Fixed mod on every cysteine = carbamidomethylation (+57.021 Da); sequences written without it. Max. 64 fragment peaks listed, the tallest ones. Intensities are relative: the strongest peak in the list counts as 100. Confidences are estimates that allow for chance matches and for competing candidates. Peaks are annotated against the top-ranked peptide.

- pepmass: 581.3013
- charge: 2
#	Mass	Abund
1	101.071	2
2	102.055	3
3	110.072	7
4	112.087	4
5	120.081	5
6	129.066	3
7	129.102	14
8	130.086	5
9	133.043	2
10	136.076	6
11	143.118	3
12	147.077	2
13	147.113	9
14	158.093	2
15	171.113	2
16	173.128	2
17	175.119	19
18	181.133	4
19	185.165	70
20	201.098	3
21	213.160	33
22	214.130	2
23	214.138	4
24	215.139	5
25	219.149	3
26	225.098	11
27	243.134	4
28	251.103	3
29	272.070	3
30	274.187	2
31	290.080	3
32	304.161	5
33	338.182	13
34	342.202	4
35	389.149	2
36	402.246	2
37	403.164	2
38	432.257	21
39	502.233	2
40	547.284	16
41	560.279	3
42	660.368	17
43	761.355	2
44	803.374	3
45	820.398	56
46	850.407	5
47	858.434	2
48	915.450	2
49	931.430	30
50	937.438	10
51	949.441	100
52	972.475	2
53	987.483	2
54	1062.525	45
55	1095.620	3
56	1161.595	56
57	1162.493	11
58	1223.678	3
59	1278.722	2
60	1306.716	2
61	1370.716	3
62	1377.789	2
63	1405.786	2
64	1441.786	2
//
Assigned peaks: y1 = 175.119, y2 = 304.161, y3 = 432.257, y4 = 547.284, y5 = 660.368, y6 = 820.398, y7 = 949.441, y8 = 1062.525, b2 = 213.160, b3 = 342.202, b4 = 502.233, b7 = 858.434, b8 = 987.483, y1-NH3 = 158.093, y6-NH3 = 803.374, y7-H2O = 931.430, a2 = 185.165, parent = 1161.595, internal LE-CO = 215.139, internal LE = 243.134, internal EC-H2O = 272.070, internal EC = 290.080, internal CLD = 389.149, internal LEC = 403.164, E immonium = 102.055, R-NH3 immonium = 112.087, C(cam) immonium = 133.043
Candidate: VLECLDKER
Estimated probability: 0.99
Monoisotopic mass: 1160.5860 Da; Mass error: +1.8 ppm; Explained intensity: 76%; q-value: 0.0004; Neutral mass: 1160.588 Da; Order not fixed by the main ion series: none

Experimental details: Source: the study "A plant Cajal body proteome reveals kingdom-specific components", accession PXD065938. The material is from Nicotiana benthamiana. Sample conditions: material: leaf; extract: streptavidin-enriched biotinylated proteins; treatment: biotin labelling; method: Q Exactive HF, top7; pooled peak list. The sample was digested using trypsin. Multiply charged fragments may be listed at their singly charged m/z, since the data were charge-deconvoluted.